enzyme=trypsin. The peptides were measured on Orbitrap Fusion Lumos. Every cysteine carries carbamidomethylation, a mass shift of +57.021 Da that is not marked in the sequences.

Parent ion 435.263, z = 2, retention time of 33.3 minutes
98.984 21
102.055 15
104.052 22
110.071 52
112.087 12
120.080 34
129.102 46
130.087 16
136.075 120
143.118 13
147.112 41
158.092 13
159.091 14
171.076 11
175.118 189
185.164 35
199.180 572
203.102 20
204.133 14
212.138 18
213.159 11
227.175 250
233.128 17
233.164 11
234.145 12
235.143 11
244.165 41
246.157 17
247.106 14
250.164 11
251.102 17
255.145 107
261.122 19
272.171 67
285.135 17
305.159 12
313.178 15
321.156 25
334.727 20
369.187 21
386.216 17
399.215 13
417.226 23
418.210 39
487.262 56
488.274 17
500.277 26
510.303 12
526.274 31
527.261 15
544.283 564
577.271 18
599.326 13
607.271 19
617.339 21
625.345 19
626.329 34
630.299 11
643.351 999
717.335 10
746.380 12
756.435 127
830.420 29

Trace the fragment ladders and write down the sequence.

A precursor at m/z 435.263 with charge 2+ means a neutral mass of 868.511 Da.

The y series goes from the C-terminus, and its starting value is water plus a proton (19.018):
y1 175.118: +156.100 = R
y2 272.171: +97.053 = P
y3 386.216: +114.045 = N
y4 487.262: +101.046 = T
y5 544.283: +57.021 = G
y6 643.351: +99.068 = V
y7 756.435: +113.084 = L/I
From the final y ion to the whole peptide (MH+): 113.08 = L/I

Match = LLVGTNPR, mass (calc.) = 868.513 Da. The masses do not tell L from I, so that choice is not read from the ladders.

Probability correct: 0.99
Peaks accounted for: y_6 (643.351), a_2 (199.180), y_5 (544.283), b_2 (227.175), y_1 (175.118), y_7 (756.435), y_2-NH3 (255.145), y_2 (272.171), y_4 (487.262), int LV-CO (185.164), y_6-NH3 (626.329), y_5-H2O (526.274), y_3-NH3 (369.187), y_6-H2O (625.345), y_3 (386.216), y_5-NH3 (527.261), y_6-H2O²⁺ (313.178), y_1-NH3 (158.092), imm. R-NH3 (112.087), int LV (213.159)